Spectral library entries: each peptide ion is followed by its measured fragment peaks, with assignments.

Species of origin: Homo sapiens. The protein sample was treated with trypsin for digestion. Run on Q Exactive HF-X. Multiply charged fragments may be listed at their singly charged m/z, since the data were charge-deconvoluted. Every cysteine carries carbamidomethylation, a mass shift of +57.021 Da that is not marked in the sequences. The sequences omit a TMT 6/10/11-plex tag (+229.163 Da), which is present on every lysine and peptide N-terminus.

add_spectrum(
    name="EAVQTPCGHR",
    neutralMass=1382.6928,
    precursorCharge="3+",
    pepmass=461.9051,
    peaks=[
    (101.0709, 23, "immonium Q"),
    (110.0712, 13, "immonium H"),
    (112.0868, 5, "immonium R-NH3"),
    (115.0865, 5),
    (158.0924, 11, "y1-NH3"),
    (167.0553, 4),
    (167.0815, 5),
    (175.1189, 42, "y1"),
    (200.1393, 6, "internal VQ-CO"),
    (214.2559, 9),
    (228.1344, 4, "internal VQ"),
    (230.1702, 18, "cleaved tag"),
    (331.2175, 7, "a1"),
    (359.0283, 25),
    (359.2126, 19, "b1"),
    (367.2285, 6),
    (369.1992, 13, "y3"),
    (372.2802, 4),
    (402.2548, 8, "a2"),
    (429.2556, 11),
    (429.7559, 100),
    (430.2505, 94, "b2"),
    (501.3238, 11, "a3"),
    (529.2302, 26, "y4"),
    (529.3184, 69, "b3"),
    (546.3449, 11),
    (565.2935, 6),
    (583.3031, 14),
    (609.2557, 7, "y5-NH3"),
    (626.2825, 89, "y5"),
    (629.3821, 5, "a4"),
    (657.3773, 30, "b4"),
    (683.3053, 5),
    (702.3777, 5),
    (703.3853, 11),
    (727.3303, 7, "y6"),
    (767.3673, 7),
    (843.3190, 4),
    (885.3269, 8),
    (922.5298, 13)
]
)
How sure: confident, 99%

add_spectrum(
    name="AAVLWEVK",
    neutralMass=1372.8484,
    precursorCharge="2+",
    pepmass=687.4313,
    peaks=[
    (102.0549, 4, "immonium E"),
    (110.0712, 12),
    (120.0807, 7),
    (136.0757, 5),
    (159.0916, 7, "immonium W"),
    (173.1495, 7),
    (175.1190, 10),
    (175.1563, 6),
    (186.1529, 4),
    (188.1596, 7),
    (230.1701, 100, "cleaved tag"),
    (248.1806, 6),
    (273.2124, 15, "a1"),
    (301.2074, 33, "b1"),
    (301.2430, 4),
    (315.2588, 4),
    (329.2383, 5),
    (343.2538, 5),
    (344.2493, 13, "a2"),
    (372.2443, 56, "b2"),
    (376.2755, 52, "y1"),
    (443.3181, 14, "a3"),
    (471.3135, 64, "b3"),
    (475.3439, 33, "y2"),
    (505.3177, 4),
    (507.3163, 4),
    (556.4014, 4, "a4"),
    (584.3969, 43, "b4"),
    (604.3866, 22, "y3"),
    (742.4816, 5, "a5"),
    (747.3857, 5),
    (770.4760, 13, "b5"),
    (790.4657, 27, "y4"),
    (899.5189, 23, "b6"),
    (903.5501, 21, "y5"),
    (998.5874, 7, "b7"),
    (1002.6172, 7, "y6"),
    (1073.6555, 7, "y7"),
    (1144.6895, 5),
    (1217.7311, 49)
]
)
How sure: confident, 99%